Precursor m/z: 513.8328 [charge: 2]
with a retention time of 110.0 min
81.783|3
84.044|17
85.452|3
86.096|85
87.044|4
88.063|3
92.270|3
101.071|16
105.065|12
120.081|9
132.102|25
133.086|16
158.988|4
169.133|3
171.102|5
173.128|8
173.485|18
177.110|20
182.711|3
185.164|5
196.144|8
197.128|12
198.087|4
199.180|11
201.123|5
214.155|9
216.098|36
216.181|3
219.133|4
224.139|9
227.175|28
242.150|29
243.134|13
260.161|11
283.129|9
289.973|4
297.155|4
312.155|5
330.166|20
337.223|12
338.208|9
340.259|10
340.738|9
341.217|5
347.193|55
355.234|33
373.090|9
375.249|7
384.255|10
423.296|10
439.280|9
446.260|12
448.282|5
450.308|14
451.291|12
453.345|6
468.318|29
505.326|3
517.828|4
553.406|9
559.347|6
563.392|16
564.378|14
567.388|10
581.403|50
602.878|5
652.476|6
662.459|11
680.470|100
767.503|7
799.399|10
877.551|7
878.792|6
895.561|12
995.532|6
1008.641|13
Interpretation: QLLLLVSQL
Est. probability: 0.99
Close rivals: none
Modified residues: none | Chemical formula: C48H87N11O13 | Theoretical neutral mass: 1025.6485 Da | Share of listed intensity explained: 72% | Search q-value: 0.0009 | Protein match: Putative inactive beta-glucuronidase-like protein SMA3 (GUSBP1, Q15486) | Location: 118-126 | Measured neutral mass: 1025.651 Da
Fragment assignments: imm(Q-NH3) at 84.044, imm(L/I) at 86.096, a_1 at 101.071, y_1 at 132.102, internal-SQ-H2O at 198.087, internal-LL-CO at 199.180, a_2 at 214.155, internal-SQ at 216.098, b_2-H2O at 224.139, internal-LL at 227.175, b_2 at 242.150, y_2-NH3 at 243.134, y_2 at 260.161, y_3-NH3 at 330.166, b_3-H2O at 337.223, b_3-NH3 at 338.208, internal-LLL at 340.259, y_3 at 347.193, b_3 at 355.234, y_4 at 446.260, b_4-H2O at 450.308, b_4-NH3 at 451.291, internal-LLLL at 453.345, b_4 at 468.318, a_5 at 553.406, y_5 at 559.347, b_5-H2O at 563.392, b_5-NH3 at 564.378, b_5 at 581.403, a_6 at 652.476, b_6-H2O at 662.459, b_6 at 680.470, b_7 at 767.503, b_8-H2O at 877.551, b_8 at 895.561

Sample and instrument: The analysed material came from Homo sapiens. Sample conditions: run type: fraction series; strain: SK-N-MC expressing HLA-A*02:01; material: cells; health: Ewing sarcoma; treatment: untreated; extract: HLA class I peptides (bb7.2 immunoprecipitation); fraction: 5. Digestion enzyme: none used. Measured on Orbitrap Fusion.